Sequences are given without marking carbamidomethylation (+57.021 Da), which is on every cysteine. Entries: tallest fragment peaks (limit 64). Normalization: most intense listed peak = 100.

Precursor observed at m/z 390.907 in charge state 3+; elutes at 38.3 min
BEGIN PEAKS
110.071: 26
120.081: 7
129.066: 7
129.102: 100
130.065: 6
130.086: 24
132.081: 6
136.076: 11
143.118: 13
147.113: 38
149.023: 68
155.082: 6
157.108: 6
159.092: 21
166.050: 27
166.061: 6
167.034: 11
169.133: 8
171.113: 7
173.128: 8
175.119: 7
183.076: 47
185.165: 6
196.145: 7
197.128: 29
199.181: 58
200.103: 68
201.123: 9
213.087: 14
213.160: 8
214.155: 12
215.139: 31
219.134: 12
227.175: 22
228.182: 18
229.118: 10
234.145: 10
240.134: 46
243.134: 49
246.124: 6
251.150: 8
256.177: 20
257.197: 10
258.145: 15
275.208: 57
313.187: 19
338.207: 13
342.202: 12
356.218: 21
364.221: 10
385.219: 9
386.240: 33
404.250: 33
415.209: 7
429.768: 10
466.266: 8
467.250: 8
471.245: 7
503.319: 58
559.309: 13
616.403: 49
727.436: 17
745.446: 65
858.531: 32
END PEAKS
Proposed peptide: AQILEIVEKK - confident, 99%
Mods: none | Calculated mass: 1169.7020 Da | Intensity explained: 51% | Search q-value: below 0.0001 | Source protein: Large ribosomal subunit protein uL11 (rplK, A0AA86E1H4) | Location: 103-112 | Taxon: Sulfurospirillum multivorans | Observed mass: 1169.699 Da | Order taken from the database: A1-Q2
Fragment matches:
129.102,y1-H2O
130.086,y1-NH3
147.113,y1
183.076,b2-NH3
200.103,b2
257.197,y2-H2O
275.208,y2
313.187,b3
338.207,ILE-H2O internal
342.202,EIV internal
356.218,ILE internal
364.221,y6-H2O 2+
386.240,y3-H2O
404.250,y3
429.768,y7 2+
471.245,EIVE internal
503.319,y4
616.403,y5
727.436,y6-H2O
745.446,y6
858.531,y7

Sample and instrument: The study's record names Sulfurospirillum multivorans and Sulfurospirillum cavolei NBRC 109482. Recorded for this sample: material: cells; extract: crude extract, short SDS gel cleanup. The proteins had been digested by trypsin. Peptides were fragmented with HCD and the spectra were recorded on Orbitrap Fusion.